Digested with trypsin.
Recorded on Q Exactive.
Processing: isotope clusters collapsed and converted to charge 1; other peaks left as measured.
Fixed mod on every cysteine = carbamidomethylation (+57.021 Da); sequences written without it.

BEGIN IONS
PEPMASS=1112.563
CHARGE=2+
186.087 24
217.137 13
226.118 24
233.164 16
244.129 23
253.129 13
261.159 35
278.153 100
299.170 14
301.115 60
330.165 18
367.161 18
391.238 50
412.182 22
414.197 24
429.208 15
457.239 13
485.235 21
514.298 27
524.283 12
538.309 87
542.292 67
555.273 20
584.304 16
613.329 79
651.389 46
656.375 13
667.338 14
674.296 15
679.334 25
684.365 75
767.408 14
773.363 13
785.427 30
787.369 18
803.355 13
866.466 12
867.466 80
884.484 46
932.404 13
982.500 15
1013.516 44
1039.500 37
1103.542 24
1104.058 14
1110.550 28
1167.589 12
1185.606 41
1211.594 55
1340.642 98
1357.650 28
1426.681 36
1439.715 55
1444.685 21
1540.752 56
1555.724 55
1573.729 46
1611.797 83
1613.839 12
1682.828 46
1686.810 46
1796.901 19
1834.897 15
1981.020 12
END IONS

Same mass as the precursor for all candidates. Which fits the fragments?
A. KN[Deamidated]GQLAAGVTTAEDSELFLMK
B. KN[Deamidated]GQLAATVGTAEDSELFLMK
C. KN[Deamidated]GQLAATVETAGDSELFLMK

Which one? C, KN[Deamidated]GQLAATVETAGDSELFLMK. Count of matched b and y ions: 22 for A, 26 for B and 30 for C.

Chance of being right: 0.98
Fragment ions: 278.153 y2; 1340.642 y12; 538.309 y4; 1611.797 y15; 867.466 y7; 613.329 b6; 684.365 b7; 542.292 b5; 301.115 internal N[Deamidated]GQ; 1540.752 y14; 1439.715 y13; 1211.594 y11; 1555.724 b16-H2O; 391.238 y3; 884.484 b9; 1573.729 b16; 1682.828 y16; 651.389 y5; 1686.810 b17; 1013.516 b10; 1185.606 b12; 1039.500 y9; 1426.681 b15-H2O; 261.159 internal LF; 785.427 b8; 1110.550 y10; 1357.650 b14; 514.298 a5; 679.334 b14++; 226.118 b2-H2O; 186.087 internal GQ; 414.197 internal N[Deamidated]GQL; 1103.542 prec-H2O++; 244.129 b2; 412.182 b4-NH3; 1444.685 b15; 787.369 b16++; 330.165 internal TVE; 233.164 internal LF-CO; 584.304 b12-H2O++; 982.500 y8; 429.208 b4; 767.408 b8-H2O; 667.338 b7-NH3; 299.170 internal GQL; 1104.058 prec-NH3++; 656.375 a7; 1981.020 y19; 1167.589 b12-H2O; 866.466 b9-H2O; 524.283 b5-H2O